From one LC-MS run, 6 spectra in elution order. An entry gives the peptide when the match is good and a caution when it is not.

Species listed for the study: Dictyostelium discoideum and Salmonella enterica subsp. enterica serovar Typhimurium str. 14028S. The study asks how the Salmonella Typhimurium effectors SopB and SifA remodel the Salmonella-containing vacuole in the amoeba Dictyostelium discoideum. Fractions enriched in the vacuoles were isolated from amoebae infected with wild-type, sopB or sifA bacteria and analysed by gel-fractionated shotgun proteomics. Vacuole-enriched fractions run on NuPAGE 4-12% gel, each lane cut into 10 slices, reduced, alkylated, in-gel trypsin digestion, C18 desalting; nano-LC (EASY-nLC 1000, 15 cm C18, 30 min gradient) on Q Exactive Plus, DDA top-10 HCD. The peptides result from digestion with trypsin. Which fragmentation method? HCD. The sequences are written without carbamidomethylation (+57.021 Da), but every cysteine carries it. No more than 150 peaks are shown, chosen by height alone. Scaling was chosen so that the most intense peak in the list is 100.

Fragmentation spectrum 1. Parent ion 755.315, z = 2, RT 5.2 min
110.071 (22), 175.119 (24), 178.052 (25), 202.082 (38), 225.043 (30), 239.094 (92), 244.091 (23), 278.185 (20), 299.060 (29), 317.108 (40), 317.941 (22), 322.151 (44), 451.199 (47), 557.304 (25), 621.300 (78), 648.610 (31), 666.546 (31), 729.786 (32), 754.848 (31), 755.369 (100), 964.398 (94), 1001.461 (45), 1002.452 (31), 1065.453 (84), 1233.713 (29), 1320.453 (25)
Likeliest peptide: SNDQTNNDGIEM[+15.9949]R, high
PTMs: oxidation on M12
Elemental formula: C56H92N20O27S
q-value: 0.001
Peak identities: 175.119 y1+, 202.082 b2+, 244.091 int. DQ, 317.108 b3+, 322.151 y2+, 451.199 y3+, 557.304 y5-CH4SO+, 621.300 y5+, 964.398 y8+, 1001.461 y9-CH4SO+, 1065.453 y9+

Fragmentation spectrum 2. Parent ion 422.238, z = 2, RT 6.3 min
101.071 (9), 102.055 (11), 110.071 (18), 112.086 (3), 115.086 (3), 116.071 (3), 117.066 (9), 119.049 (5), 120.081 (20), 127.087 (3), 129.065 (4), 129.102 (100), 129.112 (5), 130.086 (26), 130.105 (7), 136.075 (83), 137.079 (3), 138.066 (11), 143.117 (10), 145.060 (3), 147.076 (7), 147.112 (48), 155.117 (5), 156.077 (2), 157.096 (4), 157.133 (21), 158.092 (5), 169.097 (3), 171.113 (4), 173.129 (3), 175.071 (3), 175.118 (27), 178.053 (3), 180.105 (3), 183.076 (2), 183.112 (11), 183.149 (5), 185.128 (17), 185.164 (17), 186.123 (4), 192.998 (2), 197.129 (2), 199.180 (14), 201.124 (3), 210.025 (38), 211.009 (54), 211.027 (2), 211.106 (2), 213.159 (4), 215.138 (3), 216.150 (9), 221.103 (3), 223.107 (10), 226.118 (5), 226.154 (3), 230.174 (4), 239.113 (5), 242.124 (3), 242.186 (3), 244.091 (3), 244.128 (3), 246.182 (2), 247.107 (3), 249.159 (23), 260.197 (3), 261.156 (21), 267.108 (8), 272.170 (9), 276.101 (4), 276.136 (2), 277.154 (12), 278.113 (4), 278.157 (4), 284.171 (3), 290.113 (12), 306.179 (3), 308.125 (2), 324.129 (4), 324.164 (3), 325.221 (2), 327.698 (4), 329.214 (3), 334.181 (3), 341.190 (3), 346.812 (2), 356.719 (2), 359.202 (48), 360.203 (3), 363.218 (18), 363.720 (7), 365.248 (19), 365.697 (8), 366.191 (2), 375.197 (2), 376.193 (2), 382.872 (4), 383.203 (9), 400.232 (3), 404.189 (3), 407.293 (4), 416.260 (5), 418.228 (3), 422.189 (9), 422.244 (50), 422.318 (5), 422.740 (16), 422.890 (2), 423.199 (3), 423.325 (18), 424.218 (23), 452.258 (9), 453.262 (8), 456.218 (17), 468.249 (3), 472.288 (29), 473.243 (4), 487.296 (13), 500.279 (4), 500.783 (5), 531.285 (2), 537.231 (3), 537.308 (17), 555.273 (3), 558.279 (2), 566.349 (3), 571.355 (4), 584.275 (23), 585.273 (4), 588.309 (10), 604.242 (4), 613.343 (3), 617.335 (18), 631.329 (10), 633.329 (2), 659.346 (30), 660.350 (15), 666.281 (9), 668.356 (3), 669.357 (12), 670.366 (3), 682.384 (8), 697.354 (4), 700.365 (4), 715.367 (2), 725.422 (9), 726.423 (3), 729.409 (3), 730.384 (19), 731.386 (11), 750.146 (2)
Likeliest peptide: LAAGDQLR, low
Peak identities: 101.071 immonium Q, 112.086 immonium R-NH3, 129.112 immonium R, 157.133 a2+, 158.092 y1-NH3+, 175.118 y1+, 185.128 b2+, 365.697 y7++, 416.260 y3+, 531.285 y4+, 588.309 y5+, 659.346 y6+, 660.350 y6+ iso1, 669.357 b7+, 670.366 b7+ iso1, 730.384 y7+, 731.386 y7+ iso1

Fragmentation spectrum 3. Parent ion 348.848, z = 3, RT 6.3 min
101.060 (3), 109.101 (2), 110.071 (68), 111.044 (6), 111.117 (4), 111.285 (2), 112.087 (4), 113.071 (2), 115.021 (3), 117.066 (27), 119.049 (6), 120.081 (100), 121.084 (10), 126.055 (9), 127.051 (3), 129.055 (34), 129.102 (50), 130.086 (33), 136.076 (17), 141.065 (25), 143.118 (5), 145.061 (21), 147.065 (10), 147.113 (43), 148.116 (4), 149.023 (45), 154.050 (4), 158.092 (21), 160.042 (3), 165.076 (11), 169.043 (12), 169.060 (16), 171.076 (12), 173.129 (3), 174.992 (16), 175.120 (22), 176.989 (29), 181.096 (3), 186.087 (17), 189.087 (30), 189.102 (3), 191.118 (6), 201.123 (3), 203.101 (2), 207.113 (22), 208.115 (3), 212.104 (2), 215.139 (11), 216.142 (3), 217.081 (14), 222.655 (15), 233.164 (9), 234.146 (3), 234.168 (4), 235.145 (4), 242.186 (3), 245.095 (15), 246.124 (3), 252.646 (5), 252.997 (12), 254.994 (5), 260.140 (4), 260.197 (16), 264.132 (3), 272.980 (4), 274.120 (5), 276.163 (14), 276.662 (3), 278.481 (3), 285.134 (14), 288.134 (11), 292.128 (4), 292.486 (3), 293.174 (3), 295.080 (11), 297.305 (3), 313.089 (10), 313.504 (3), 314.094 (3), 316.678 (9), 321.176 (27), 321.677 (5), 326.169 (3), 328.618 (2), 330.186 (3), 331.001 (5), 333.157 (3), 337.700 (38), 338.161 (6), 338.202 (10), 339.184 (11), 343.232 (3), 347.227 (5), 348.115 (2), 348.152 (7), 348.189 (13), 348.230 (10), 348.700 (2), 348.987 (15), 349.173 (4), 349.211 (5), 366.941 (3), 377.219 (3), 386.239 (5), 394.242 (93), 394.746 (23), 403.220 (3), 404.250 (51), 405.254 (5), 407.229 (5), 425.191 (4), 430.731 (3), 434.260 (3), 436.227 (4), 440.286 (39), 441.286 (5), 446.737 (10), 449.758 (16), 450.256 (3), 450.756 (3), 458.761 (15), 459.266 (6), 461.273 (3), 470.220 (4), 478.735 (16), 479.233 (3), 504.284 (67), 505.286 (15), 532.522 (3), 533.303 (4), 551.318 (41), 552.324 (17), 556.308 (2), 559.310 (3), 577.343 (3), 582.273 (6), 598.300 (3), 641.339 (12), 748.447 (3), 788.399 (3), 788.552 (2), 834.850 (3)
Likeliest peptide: ANAFHPM[+15.9949]IK, high
PTMs: oxidation on M7
Elemental formula: C47H73N13O12S
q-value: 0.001
Peak identities: 110.071 immonium H, 120.081 immonium F, 121.084 immonium F iso1, 129.102 y1-H2O+, 130.086 y1-NH3+, 147.113 y1+, 148.116 y1+ iso1, 158.092 a2+, 169.060 b2-NH3+, 186.087 b2+, 242.186 y2-H2O+, 252.646 y4++, 260.197 y2+, 321.176 y5++, 321.677 y5++ iso1, 333.157 int. NAF, 343.232 y3-CH4SO+, 407.229 y3+, 440.286 y4-CH4SO+, 441.286 y4-CH4SO+ iso1, 478.735 y8-NH3++, 479.233 y8-NH3++ iso1, 504.284 y4+, 505.286 y4+ iso1, 577.343 y5-CH4SO+, 641.339 y5+, 788.399 y6+

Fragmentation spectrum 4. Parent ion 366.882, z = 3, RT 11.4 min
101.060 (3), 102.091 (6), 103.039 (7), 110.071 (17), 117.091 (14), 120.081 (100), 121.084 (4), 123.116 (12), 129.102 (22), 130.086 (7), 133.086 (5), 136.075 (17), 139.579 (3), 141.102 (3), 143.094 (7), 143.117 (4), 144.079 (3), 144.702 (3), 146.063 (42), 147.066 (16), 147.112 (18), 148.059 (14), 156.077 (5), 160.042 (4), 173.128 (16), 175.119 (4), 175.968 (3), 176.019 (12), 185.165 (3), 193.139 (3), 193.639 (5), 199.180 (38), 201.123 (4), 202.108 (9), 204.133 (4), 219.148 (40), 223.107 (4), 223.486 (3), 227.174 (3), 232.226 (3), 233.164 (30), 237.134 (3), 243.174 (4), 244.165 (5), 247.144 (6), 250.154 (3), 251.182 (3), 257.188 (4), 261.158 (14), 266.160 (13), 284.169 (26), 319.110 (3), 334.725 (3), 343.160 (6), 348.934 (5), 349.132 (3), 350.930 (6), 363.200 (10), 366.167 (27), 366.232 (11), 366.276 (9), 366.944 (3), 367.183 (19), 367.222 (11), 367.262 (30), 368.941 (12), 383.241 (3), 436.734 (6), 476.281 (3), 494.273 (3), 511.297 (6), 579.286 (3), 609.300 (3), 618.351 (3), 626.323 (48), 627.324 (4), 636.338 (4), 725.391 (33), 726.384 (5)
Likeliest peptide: ILFVDQVHK, high
PTMs: none
Elemental formula: C52H83N13O13
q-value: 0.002
Peak identities: 110.071 immonium H, 120.081 immonium F, 121.084 immonium F iso1, 129.102 y1-H2O+, 130.086 y1-NH3+, 147.112 y1+, 199.180 a2+, 219.148 int. FV-CO, 227.174 b2+, 233.164 int. LF-CO, 237.134 int. VH, 247.144 int. FV, 261.158 int. LF, 266.160 y2-H2O+, 284.169 y2+, 343.160 int. VDQ, 363.200 y6++, 383.241 y3+, 436.734 y7++, 494.273 y4-NH3+, 511.297 y4+, 609.300 y5-NH3+, 626.323 y5+, 627.324 y5+ iso1, 725.391 y6+

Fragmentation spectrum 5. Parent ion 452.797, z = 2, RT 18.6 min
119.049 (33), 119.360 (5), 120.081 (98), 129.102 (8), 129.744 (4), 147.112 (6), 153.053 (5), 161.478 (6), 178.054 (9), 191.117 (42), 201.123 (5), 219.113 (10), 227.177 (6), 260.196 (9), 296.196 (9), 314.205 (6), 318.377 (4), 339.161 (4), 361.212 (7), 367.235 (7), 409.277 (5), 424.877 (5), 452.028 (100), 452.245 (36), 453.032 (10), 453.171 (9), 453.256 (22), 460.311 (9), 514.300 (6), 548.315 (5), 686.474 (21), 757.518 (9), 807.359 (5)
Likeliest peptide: FALLSIIK, medium
Peak identities: 120.081 immonium F, 129.102 y1-H2O+, 147.112 y1+, 191.117 a2+, 201.123 int. LS, 219.113 b2+, 227.177 int. LL, 260.196 y2+, 296.196 int. LLS-H2O, 314.205 int. LLS, 460.311 y4+, 514.300 b5-H2O+, 686.474 y6+, 757.518 y7+

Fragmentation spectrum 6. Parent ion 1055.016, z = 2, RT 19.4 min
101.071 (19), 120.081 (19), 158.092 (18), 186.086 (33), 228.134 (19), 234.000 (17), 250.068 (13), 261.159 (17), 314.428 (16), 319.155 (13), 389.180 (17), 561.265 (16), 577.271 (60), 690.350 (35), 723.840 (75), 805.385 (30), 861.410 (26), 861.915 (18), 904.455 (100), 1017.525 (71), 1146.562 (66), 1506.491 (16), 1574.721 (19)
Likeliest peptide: none found